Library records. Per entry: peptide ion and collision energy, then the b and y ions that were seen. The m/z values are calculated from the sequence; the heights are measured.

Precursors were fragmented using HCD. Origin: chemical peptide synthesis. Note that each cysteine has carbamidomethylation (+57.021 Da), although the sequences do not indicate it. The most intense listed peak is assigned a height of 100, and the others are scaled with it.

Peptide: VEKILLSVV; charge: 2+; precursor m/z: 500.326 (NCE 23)
m/z=118.0863; i=96; label=y(1)
m/z=217.1547; i=33; label=y(2)
m/z=229.1183; i=23; label=b(2)
m/z=304.1867; i=58; label=y(3)
m/z=357.2133; i=5; label=b(3)
m/z=392.2524; i=16; label=b(7)(2+)
m/z=417.2708; i=21; label=y(4)
m/z=441.7866; i=46; label=b(8)(2+)
m/z=470.2973; i=12; label=b(4)
m/z=530.3548; i=4; label=y(5)
m/z=583.3813; i=33; label=b(5)
m/z=696.4655; i=74; label=b(6)
m/z=771.5339; i=35; label=y(7)
m/z=783.4974; i=100; label=b(7)
m/z=882.5659; i=79; label=b(8)
m/z=900.5764; i=17; label=y(8)

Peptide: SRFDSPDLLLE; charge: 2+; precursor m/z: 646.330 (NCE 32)
m/z=148.0604; i=19; label=y(1)
m/z=244.1404; i=1; label=b(2)
m/z=261.1445; i=45; label=y(2)
m/z=345.6639; i=1; label=b(6)(2+)
m/z=374.2286; i=2; label=y(3)
m/z=403.1774; i=5; label=b(7)(2+)
m/z=459.7194; i=18; label=b(8)(2+)
m/z=506.2358; i=9; label=b(4)
m/z=516.2615; i=7; label=b(9)(2+)
m/z=593.2678; i=7; label=b(5)
m/z=805.3475; i=66; label=b(7)
m/z=918.4316; i=95; label=b(8)
m/z=1031.5156; i=100; label=b(9)
m/z=1144.5997; i=6; label=b(10)

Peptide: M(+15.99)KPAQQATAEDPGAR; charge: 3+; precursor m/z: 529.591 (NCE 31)
m/z=175.1190; i=5; label=y(1)
m/z=200.6188; i=6; label=y(4)(2+)
m/z=246.1561; i=3; label=y(2)
m/z=276.1376; i=11; label=b(2)
m/z=286.6467; i=7; label=b(5)(2+)
m/z=303.1775; i=3; label=y(3)
m/z=350.6760; i=19; label=b(6)(2+)
m/z=358.1721; i=2; label=y(7)(2+)
m/z=386.1945; i=8; label=b(7)(2+)
m/z=400.2303; i=100; label=y(4)
m/z=408.6960; i=5; label=y(8)(2+)
m/z=515.2573; i=14; label=y(5)
m/z=572.2731; i=9; label=y(11)(2+)
m/z=572.2861; i=9; label=b(5)
m/z=644.2998; i=30; label=y(6)
m/z=656.3180; i=4; label=y(13)(2+)
m/z=700.3447; i=7; label=b(6)
m/z=715.3369; i=30; label=y(7)
m/z=771.3818; i=7; label=b(7)
m/z=816.3846; i=41; label=y(8)
m/z=872.4294; i=3; label=b(8)
m/z=887.4218; i=14; label=y(9)